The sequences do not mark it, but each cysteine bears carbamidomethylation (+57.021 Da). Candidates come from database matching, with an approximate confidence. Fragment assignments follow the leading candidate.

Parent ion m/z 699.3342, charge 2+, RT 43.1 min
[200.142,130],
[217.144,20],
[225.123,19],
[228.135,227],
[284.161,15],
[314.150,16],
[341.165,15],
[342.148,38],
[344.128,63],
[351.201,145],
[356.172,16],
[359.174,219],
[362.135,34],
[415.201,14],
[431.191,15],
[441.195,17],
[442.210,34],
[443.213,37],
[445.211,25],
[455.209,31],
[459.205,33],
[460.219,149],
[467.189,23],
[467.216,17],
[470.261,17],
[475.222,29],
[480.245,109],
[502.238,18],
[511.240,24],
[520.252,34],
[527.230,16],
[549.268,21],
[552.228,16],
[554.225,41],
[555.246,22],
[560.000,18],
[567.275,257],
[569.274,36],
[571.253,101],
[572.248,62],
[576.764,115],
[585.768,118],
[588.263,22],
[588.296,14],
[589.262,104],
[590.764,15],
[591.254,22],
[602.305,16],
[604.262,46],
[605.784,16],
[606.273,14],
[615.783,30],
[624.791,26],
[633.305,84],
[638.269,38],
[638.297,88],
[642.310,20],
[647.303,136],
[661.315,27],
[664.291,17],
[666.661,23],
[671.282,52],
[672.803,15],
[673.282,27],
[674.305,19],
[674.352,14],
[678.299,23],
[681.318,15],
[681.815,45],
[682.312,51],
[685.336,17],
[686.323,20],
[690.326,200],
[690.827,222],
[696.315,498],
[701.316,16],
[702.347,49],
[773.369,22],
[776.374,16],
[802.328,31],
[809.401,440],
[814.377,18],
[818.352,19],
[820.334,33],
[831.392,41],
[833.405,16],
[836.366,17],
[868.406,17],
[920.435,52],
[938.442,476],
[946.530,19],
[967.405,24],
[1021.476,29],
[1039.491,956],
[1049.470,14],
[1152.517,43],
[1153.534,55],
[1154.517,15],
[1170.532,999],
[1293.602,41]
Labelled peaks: 351.201 y3 +FGK; 480.245 y4 +E; 567.275 y5 +S; 696.315 y6 +E; 809.401 y7 +L; 938.442 y8 +E; 1039.491 y9 +T; 520.252 y9²⁺; 1170.532 y10 +M; 585.768 y10²⁺; 642.310 y11²⁺ +I; 228.135 b2 +NI; 359.174 b3 +M; 460.219 b4 +T; 589.262 b5 +E; 702.347 b6 +L; 831.392 b7 +E; 549.268 y5-H2O; 678.299 y6-H2O; 920.435 y8-H2O; 1021.476 y9-H2O; 511.240 y9-H2O²⁺; 1152.517 y10-H2O; 576.764 y10-H2O²⁺; 633.305 y11-H2O²⁺; 341.165 b3-H2O; 342.148 b3-NH3; 442.210 b4-H2O; 571.253 b5-H2O; 200.142 a2; 674.352 a6; 690.326 prec-H2O²⁺; 690.827 prec-NH3²⁺; 344.128 int. MTE-H2O; 362.135 int. MTE; 459.205 int. ELES; 475.222 int. IMTE
Peptide call: NIMTELESEFGK [0.99]
Elemental formula: C60H96N14O22S; Monoisotopic mass: 1396.6544 Da; Precursor error: -0.4 ppm; Intensity explained: 78%; Bonds covered: 9 of 11; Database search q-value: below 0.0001; Order taken from the database: F10-K12

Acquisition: The sample analysed here came from Flavobacterium sp. F52. The sample was digested using trypsin. MS used: Orbitrap Fusion.